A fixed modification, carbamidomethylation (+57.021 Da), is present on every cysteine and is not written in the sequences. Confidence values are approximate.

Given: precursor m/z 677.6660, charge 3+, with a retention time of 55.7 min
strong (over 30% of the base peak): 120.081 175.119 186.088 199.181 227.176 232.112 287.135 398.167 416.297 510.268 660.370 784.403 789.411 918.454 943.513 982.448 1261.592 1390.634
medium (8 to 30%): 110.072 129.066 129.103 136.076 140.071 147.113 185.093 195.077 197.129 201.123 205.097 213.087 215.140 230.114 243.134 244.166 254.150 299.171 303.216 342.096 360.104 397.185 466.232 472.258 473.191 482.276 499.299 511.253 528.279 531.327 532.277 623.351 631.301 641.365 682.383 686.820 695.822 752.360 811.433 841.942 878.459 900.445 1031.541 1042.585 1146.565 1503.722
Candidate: QTGQIIEDDLEEEDIKR - 0.99
PTMs: none
Error: -2.1 ppm
Matched intensity: 66%
Bond coverage: 14 of 16
Measured neutral mass: 2029.976 Da
Fragment annotation:
175.12,y1
186.09,int GQ
199.18,int II-CO
213.09,b2-NH3
215.14,int IE-CO
227.18,int II
230.11,b2
243.13,int IE
287.14,b3
299.17,int GQI
303.22,y2
342.10,int EDD-H2O
360.10,int EDD
397.19,b4-H2O
398.17,b4-NH3
416.30,y3
473.19,int IEDD
510.27,b5-H2O
511.25,b5-NH3
528.28,b5
531.33,y4
623.35,b6-H2O
631.30,y10^2+
641.37,b6
660.37,y5
686.82,y11-H2O^2+
695.82,y11^2+
752.36,y12^2+
789.41,y6
900.45,y7-H2O
918.45,y7
982.45,b9-H2O
1031.54,y8
1146.57,y9
1261.59,y10
1390.63,y11
1503.72,y12

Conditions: The sample comes from Homo sapiens. Protease for the digest: trypsin. Method used for fragmentation: HCD.